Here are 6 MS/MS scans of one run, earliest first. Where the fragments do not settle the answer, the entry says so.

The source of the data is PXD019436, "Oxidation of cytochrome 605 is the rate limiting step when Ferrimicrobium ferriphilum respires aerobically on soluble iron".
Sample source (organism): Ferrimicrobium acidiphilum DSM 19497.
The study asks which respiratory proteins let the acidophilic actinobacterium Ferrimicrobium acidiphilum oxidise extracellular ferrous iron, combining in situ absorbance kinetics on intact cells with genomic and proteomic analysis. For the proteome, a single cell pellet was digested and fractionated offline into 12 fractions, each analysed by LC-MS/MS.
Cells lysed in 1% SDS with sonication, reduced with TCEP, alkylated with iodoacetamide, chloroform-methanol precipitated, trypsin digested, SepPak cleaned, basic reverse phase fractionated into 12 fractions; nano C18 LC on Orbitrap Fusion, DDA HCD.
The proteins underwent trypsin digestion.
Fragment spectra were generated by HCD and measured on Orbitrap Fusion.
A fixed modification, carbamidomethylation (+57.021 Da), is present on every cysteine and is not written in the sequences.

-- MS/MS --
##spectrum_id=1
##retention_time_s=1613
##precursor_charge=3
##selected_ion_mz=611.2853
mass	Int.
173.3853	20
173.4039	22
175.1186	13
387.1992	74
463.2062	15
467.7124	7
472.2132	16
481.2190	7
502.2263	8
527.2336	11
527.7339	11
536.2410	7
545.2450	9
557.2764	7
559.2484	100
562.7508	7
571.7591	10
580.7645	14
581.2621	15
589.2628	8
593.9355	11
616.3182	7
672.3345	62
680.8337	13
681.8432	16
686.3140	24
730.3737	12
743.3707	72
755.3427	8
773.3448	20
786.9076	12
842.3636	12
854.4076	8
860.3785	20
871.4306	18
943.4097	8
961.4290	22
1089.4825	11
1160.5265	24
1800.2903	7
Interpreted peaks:
- 175.1186: y1 +R
- 387.1992: y3 +PD
- 502.2263: y4 +D
- 559.2484: y5 +G
- 672.3345: y6 +L
- 743.3707: y7 +A
- 871.4306: y8 +Q
- 557.2764: b5
- 686.3140: b6 +E
- 773.3448: b7 +S
- 860.3785: b8 +S
- 961.4290: b9 +T
- 481.2190: b9^2+
- 1089.4825: b10 +Q
- 545.2450: b10^2+
- 1160.5265: b11 +A
- 580.7645: b11^2+
- 854.4076: y8-NH3
- 755.3427: b7-H2O
- 842.3636: b8-H2O
- 943.4097: b9-H2O
- 472.2132: b9-H2O^2+
- 536.2410: b10-H2O^2+
- 571.7591: b11-H2O^2+
- 581.2621: b11^2+ iso1
Best candidate: GDRDLESSTQALGDPDR
Est. probability: 99%

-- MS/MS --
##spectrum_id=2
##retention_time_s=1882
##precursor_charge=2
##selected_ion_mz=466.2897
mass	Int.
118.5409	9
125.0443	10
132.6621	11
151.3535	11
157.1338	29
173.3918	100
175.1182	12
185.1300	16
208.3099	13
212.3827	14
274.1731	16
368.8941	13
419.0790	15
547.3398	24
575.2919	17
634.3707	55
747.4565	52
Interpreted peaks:
- 175.1182: y1 +R
- 547.3398: y4 +PFK
- 274.1731: y4^2+
- 634.3707: y5 +S
- 747.4565: y6 +I
- 185.1300: b2 +AL
- 157.1338: a2
Best candidate: ALISPFKR
Est. probability: 98%

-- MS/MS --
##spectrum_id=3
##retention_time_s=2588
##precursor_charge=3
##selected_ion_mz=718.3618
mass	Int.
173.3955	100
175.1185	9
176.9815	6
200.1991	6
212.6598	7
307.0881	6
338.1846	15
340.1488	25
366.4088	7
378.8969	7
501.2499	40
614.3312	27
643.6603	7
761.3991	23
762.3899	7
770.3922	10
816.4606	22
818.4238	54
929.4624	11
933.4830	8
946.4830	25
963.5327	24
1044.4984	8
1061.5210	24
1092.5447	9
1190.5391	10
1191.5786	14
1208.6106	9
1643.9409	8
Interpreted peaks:
- 175.1185: y1 +R
- 338.1846: y2 +Y
- 501.2499: y3 +Y
- 614.3312: y4 +L
- 761.3991: y5 +F
- 818.4238: y6 +G
- 946.4830: y7 +Q
- 1061.5210: y8 +D
- 1190.5391: y9 +E
- 816.4606: b8
- 963.5327: b9 +F
- 770.3922: b14^2+
- 929.4624: y7-NH3
- 1044.4984: y8-NH3
Best candidate: GKIYGSPLFEDQGFLYYR
Est. probability: 99%

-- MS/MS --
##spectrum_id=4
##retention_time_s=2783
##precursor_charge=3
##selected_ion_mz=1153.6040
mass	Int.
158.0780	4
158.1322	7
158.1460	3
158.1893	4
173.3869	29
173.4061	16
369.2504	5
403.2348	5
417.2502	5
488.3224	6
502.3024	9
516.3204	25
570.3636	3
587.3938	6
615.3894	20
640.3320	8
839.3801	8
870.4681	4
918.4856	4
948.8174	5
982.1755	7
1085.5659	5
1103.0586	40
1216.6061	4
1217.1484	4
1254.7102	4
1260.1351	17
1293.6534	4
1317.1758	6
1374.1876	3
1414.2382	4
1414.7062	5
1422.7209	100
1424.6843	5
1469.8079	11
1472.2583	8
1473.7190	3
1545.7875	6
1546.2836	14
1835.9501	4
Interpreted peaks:
- 870.4681: y8
- 1085.5659: y11 +GSA
- 1293.6534: y13 +AH
- 1103.0586: y22^2+
- 1216.6061: y24^2+ +QV
- 1260.1351: y25^2+ +S
- 1374.1876: y27^2+ +DI
- 1422.7209: y28^2+ +P
- 1472.2583: y29^2+ +V
- 1545.7875: y30^2+ +F
- 369.2504: b4
- 516.3204: b5 +F
- 615.3894: b6 +V
- 1254.7102: b12
- 488.3224: a5
- 587.3938: a6
- 417.2502: internal-GVIF
- 640.3320: internal-PDISQV
- 1546.2836: y30^2+ iso1
Best candidate: VGVIFVPDISQVPEGSPIMLSAHGSAPEVVEAAR
Est. probability: 90%

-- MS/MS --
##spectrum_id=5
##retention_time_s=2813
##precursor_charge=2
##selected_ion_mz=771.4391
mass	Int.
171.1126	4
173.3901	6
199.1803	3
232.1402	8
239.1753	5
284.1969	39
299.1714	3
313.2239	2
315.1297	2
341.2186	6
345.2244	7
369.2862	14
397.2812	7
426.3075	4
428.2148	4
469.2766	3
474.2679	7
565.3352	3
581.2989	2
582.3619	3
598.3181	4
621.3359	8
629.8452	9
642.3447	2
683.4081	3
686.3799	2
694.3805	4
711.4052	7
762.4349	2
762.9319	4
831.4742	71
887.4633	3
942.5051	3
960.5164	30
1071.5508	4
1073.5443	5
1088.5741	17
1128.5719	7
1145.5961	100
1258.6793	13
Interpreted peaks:
- 232.1402: y2 +GR
- 345.2244: y3 +I
- 474.2679: y4 +E
- 621.3359: y5 +F
- 831.4742: y7 +PL
- 960.5164: y8 +E
- 1088.5741: y9 +Q
- 1145.5961: y10 +G
- 1258.6793: y11 +I
- 629.8452: y11^2+
- 686.3799: y12^2+ +L
- 171.1126: b2 +LG
- 284.1969: b3 +L
- 397.2812: b4 +I
- 582.3619: b6 +GQ
- 711.4052: b7 +E
- 942.5051: y8-H2O
- 1071.5508: y9-NH3
- 1128.5719: y10-NH3
- 565.3352: b6-NH3
- 694.3805: b7-NH3
- 369.2862: a4
- 683.4081: a7
- 762.4349: prec-H2O^2+
- 762.9319: prec-NH3^2+
- 299.1714: internal-IGQ
- 315.1297: internal-GQE
- 341.2186: internal-GLIG
- 428.2148: internal-IGQE
Best candidate: LGLIGQEPLFEIGR
Est. probability: 99%

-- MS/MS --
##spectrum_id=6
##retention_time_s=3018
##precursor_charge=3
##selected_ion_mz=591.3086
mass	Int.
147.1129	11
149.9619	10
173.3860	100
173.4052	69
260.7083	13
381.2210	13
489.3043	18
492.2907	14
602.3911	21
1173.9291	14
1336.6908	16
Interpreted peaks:
- 147.1129: y1 +K
- 489.3043: y5
- 602.3911: y6 +L
Best candidate: TYNLTSFDDLLATVAK
Est. probability: 60%